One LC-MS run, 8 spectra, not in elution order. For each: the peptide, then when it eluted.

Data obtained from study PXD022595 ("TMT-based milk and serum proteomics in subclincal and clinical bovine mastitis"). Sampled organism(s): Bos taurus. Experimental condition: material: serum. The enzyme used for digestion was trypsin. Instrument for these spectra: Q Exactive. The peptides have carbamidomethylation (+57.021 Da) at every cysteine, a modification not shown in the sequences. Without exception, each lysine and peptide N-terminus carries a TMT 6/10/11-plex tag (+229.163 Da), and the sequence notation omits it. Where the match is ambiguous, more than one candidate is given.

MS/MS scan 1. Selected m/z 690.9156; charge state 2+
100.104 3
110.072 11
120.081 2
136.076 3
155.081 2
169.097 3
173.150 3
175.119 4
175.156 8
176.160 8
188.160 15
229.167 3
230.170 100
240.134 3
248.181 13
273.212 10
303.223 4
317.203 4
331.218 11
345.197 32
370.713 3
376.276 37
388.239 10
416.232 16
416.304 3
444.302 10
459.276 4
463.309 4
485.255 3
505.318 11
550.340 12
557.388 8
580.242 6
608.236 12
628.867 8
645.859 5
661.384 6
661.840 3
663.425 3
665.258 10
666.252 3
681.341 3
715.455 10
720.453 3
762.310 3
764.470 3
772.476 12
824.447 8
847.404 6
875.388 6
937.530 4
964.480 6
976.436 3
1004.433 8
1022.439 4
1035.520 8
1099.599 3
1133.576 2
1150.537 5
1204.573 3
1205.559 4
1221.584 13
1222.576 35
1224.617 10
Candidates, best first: {"TLIYNGNK": "98%"}
Peak identities:
cleaved tag: 230.170
y1: 376.276
b1: 331.218
b2: 444.302
y5: 824.447
b3: 557.388
y4: 661.384
a1: 303.223
y6: 937.530
imm Y: 136.076
b4: 720.453
a2: 416.304
tR = 61.5 min

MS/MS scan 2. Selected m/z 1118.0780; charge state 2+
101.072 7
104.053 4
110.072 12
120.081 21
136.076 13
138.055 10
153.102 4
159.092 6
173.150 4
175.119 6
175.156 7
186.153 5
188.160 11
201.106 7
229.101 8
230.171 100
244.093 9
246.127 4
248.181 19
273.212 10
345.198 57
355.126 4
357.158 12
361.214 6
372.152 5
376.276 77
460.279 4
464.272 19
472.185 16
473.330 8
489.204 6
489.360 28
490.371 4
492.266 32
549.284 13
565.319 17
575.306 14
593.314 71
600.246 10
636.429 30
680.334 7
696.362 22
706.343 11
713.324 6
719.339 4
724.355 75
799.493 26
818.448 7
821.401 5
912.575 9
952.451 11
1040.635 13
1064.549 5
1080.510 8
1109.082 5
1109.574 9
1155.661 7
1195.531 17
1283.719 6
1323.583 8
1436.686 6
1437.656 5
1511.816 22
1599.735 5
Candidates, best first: {"DFTMPMQDQLYFIK": "99%"}
Peak identities:
cleaved tag: 230.171
y1: 376.276
b4: 724.355
b3: 593.314
b1: 345.198
b2: 492.266
y3: 636.429
y2: 489.360
y4: 799.493
a4: 696.362
y10: 1511.816
imm F: 120.081
a2: 464.272
b8: 1195.531
a3: 565.319
int PMQD: 472.185
b3-18: 575.306
y6: 1040.635
imm Y: 136.076
int PMQ: 357.158
b6: 952.451
b4-18: 706.343
int PMQDQ: 600.246
y5: 912.575
int QD: 244.093
precursor-17^2: 1109.574
b7: 1080.510
b9: 1323.583
int MP: 229.101
y7: 1155.661
imm Q: 101.072
int MP-28: 201.106
y8: 1283.719
b10: 1436.686
int QDQ: 372.152
b5: 821.401
b11: 1599.735
precursor-18^2: 1109.082
imm M: 104.053
tR = 102.0 min

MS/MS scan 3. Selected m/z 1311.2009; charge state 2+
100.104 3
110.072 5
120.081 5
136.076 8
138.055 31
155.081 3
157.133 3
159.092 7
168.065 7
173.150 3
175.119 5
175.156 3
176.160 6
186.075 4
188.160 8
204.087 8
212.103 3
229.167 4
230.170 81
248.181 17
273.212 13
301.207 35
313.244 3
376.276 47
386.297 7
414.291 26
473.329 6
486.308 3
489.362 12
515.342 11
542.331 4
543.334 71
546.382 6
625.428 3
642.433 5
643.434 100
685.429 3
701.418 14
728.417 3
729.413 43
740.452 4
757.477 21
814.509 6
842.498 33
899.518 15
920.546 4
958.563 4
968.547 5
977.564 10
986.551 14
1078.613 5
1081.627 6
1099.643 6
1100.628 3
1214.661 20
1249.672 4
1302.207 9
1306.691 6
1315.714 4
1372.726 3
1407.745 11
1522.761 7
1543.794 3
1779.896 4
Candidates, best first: {"ALEWLGSIDTGGNTGYNPGLK": "99%"}
Peak identities:
y4: 643.434
cleaved tag: 230.170
b3: 543.334
y1: 376.276
b4: 729.413
b1: 301.207
b5: 842.498
b2: 414.291
y5: 757.477
b9: 1214.661
b6: 899.518
b7: 986.551
a4: 701.418
a1: 273.212
y2: 489.362
a3: 515.342
y12: 1407.745
y7: 977.564
precursor-18^2: 1302.207
imm Y: 136.076
a2: 386.297
y13: 1522.761
imm W: 159.092
b8: 1099.643
y11: 1306.691
y3: 546.382
b8-18: 1081.627
y8: 1078.613
b7-18: 968.547
b10: 1315.714
y16: 1779.896
y6: 920.546
y5-17: 740.452
y10: 1249.672
b11: 1372.726
b13: 1543.794
int PG: 155.081
int NP: 212.103
tR = 98.4 min

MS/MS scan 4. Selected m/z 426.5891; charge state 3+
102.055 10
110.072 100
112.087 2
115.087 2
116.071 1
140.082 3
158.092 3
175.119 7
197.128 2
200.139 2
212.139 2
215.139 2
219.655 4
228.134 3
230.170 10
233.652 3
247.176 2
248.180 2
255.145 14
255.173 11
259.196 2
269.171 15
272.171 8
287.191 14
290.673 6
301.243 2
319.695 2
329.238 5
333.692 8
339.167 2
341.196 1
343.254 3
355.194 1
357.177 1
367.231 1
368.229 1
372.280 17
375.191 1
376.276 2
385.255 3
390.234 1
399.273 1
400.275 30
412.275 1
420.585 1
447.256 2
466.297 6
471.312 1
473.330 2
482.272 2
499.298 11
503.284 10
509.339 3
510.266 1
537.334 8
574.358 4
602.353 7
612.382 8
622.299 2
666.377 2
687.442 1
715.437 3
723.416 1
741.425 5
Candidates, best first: {"GIHELNLPR": "99%"}
Peak identities:
imm H: 110.072
b2: 400.275
a2: 372.280
b3^2: 269.171
y2-17: 255.145
b1: 287.191
y4: 499.298
imm E: 102.055
cleaved tag: 230.170
y5: 612.382
b4^2: 333.692
y2: 272.171
b3: 537.334
y1: 175.119
y6: 741.425
int LN: 228.134
y3: 385.255
a3: 509.339
y1-17: 158.092
int LN-28: 200.139
y4-17: 482.272
int ELN-18: 339.167
b4: 666.377
a1: 259.196
imm R-17: 112.087
b6^2: 447.256
y3-17: 368.229
b5^2: 390.234
int ELN: 357.177
precursor-18^3: 420.585
y6-18: 723.416
tR = 61.3 min

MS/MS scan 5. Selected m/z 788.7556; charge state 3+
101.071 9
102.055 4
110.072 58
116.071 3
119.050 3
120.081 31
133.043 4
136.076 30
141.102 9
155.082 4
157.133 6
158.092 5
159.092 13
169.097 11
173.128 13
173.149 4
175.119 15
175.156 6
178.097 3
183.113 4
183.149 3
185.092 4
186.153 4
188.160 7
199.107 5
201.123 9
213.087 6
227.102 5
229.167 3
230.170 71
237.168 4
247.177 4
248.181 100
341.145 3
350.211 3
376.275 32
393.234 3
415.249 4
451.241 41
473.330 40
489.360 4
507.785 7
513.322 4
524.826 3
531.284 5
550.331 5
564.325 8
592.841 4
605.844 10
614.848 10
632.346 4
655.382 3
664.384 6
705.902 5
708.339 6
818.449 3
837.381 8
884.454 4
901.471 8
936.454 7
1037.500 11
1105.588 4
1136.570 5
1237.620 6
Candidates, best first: {"MRPATDILTVTVENSQGFR": "99%"}
Peak identities:
cleaved tag: 230.170
b6^2: 451.241
imm F: 120.081
y1: 175.119
y9: 1037.500
b9^2: 614.848
b9-18^2: 605.844
imm Q: 101.071
b8^2: 564.325
y7: 837.381
b6: 901.471
y8: 936.454
b7^2: 507.785
y6: 708.339
b10^2: 664.384
y11: 1237.620
y10: 1136.570
b11-18^2: 705.902
y1-17: 158.092
imm E: 102.055
b6-17: 884.454
b10-18^2: 655.382
tR = 85.3 min

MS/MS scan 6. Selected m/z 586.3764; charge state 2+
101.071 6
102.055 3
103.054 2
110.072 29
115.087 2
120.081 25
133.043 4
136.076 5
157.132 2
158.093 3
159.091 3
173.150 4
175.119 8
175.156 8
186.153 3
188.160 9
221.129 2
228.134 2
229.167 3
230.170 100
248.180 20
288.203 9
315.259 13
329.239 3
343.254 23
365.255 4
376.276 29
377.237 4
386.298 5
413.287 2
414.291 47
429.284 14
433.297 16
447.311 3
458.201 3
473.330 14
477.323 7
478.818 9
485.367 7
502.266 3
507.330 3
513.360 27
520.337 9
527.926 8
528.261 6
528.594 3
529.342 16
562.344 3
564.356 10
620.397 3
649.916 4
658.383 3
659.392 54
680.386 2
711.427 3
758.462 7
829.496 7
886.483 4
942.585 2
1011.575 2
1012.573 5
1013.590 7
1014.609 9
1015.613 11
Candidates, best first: {"LAVPEGK": "99%"}
Peak identities:
cleaved tag: 230.170
y4: 659.392
b2: 414.291
y1: 376.276
b3: 513.360
b1: 343.254
y2: 433.297
a1: 315.259
y6: 829.496
a3: 485.367
y5: 758.462
a2: 386.298
imm E: 102.055
y3: 562.344
tR = 63.5 min

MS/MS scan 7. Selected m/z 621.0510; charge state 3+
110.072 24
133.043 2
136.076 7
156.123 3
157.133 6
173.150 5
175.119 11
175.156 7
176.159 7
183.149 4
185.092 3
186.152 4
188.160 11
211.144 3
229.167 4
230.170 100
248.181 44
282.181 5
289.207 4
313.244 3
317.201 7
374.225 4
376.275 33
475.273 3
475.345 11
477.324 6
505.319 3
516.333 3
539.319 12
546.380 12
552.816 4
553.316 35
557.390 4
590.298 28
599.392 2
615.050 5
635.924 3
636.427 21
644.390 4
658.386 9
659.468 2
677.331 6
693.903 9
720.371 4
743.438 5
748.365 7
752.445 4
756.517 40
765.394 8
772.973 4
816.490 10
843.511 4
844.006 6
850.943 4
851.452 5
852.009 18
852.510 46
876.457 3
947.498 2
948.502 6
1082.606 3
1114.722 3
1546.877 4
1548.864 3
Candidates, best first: {"SGTDSAKPLAVK": "99%"}
Peak identities:
cleaved tag: 230.170
y5: 756.517
b7^2: 553.316
y1: 376.275
b4: 590.298
y8^2: 636.427
y3: 546.380
y2: 475.345
b9^2: 658.386
b10^2: 693.903
b6: 748.365
b1: 317.201
b5: 677.331
b11^2: 743.438
precursor-18^3: 615.050
int PLA: 282.181
y6^2: 557.390
a1: 289.207
y11^2: 772.973
b2: 374.225
a6: 720.371
int SAK: 516.333
b3: 475.273
y4: 659.468
tR = 57.4 min

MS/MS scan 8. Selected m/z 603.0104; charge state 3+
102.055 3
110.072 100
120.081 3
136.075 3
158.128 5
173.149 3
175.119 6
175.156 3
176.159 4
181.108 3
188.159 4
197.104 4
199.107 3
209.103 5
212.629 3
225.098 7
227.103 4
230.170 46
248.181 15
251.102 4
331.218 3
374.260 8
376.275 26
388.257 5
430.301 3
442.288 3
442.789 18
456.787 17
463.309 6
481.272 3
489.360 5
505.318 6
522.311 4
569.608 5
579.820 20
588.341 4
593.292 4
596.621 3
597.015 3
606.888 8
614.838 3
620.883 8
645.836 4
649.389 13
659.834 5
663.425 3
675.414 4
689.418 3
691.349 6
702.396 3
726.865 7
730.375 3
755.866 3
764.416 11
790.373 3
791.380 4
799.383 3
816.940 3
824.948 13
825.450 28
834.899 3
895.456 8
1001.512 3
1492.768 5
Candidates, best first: {"KTSHMDCIK": "99%"}
Peak identities:
imm H: 110.072
cleaved tag: 230.170
y1: 376.275
b6^2: 579.820
b4^2: 456.787
y3: 649.389
y4: 764.416
y5: 895.456
int SH: 225.098
b3^2: 388.257
b7^2: 659.834
y2: 489.360
b5^2: 522.311
int SH-28: 197.104
tR = 52.8 min